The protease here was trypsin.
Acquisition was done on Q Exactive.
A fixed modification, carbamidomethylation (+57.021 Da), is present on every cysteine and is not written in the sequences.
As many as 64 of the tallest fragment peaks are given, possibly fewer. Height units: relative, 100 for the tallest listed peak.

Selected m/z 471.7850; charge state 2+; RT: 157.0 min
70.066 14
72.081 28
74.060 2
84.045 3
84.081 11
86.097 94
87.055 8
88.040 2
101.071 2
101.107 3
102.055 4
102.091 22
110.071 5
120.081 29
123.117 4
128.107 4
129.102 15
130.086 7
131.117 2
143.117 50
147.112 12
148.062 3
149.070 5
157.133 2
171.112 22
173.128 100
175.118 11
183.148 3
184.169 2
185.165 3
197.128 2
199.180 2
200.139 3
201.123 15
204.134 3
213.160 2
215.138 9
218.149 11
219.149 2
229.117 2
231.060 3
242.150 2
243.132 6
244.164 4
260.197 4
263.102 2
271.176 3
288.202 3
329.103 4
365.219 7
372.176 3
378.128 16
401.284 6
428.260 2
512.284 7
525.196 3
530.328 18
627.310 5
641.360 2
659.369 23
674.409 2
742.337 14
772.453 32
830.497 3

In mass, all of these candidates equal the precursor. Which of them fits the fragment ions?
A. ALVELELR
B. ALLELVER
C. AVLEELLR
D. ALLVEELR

AVLEELLR, listed as C.

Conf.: confident, 99%
Ions assigned:
| m/z | ion |
|---|---|
| 72.081 | V immonium |
| 84.045 | E-18 immonium |
| 86.097 | L/I immonium |
| 102.055 | E immonium |
| 143.117 | a_2 |
| 171.112 | b_2 |
| 175.118 | y_1 |
| 185.165 | int(VL-28) |
| 213.160 | int(VL) |
| 215.138 | int(LE-28) |
| 243.132 | int(LE) |
| 271.176 | y_2-17 |
| 288.202 | y_2 |
| 372.176 | int(LEE) |
| 401.284 | y_3 |
| 530.328 | y_4 |
| 641.360 | y_5-18 |
| 659.369 | y_5 |
| 772.453 | y_6 |
Looks chimeric with: SLDDFFAK, charge 2, m/z 471.73; its peaks: y_1 147.112, b_2 201.123, y_2 218.149, y_3 365.219, y_4 512.284, y_5 627.310, y_6 742.337